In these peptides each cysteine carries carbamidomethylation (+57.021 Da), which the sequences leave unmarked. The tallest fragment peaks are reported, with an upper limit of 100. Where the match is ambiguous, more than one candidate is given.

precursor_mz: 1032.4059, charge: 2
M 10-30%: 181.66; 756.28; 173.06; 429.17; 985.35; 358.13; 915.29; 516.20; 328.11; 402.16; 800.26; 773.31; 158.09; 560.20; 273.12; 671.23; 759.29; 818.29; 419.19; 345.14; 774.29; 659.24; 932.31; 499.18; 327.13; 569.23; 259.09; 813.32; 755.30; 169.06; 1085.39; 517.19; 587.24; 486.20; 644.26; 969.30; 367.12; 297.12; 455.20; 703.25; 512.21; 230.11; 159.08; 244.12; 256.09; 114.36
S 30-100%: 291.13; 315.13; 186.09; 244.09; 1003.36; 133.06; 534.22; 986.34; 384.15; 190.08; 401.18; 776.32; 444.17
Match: NAEESGDDNAVDANGADQTGN
Posterior probability: 0.99
Could also be: none
Modified residues: none | Calculated mass: 2062.7948 Da | Source protein: DNA gyrase subunit A (gyrA, P9WG47) | Location: 818-838 | Neutral mass: 2062.797 Da | Order not fixed by the main ion series: N1-A2, S5-D7, D8-A10, V11-A13, N14-A16
Peaks accounted for: 291.13 = y3; 315.13 = b3; 186.09 = b2; 244.09 = int(DQ); 1003.36 = b10; 133.06 = y1; 534.22 = y5; 986.34 = b10-NH3; 190.08 = y2; 401.18 = y4-H2O; 776.32 = y8; 444.17 = b4; 173.06 = y2-NH3; 985.35 = b10-H2O; 358.13 = int(DANG); 915.29 = b9-NH3; 516.20 = y5-H2O; 402.16 = y4-NH3; 800.26 = b8-H2O; 158.09 = a2; 273.12 = y3-H2O; 759.29 = y8-NH3; 419.19 = y4; 345.14 = int(DQT); 327.13 = int(DQT-H2O); 259.09 = int(EE); 169.06 = b2-NH3; 517.19 = y5-NH3; 587.24 = y6-H2O; 644.26 = y7-H2O; 297.12 = b3-H2O; 703.25 = b7; 230.11 = int(QT); 159.08 = int(TG)

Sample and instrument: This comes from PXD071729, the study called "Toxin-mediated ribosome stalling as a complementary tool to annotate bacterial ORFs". Biological source: Mycobacterium tuberculosis H37Rv. Proteins were subjected to digestion with trypsin. These spectra were measured on Orbitrap Eclipse.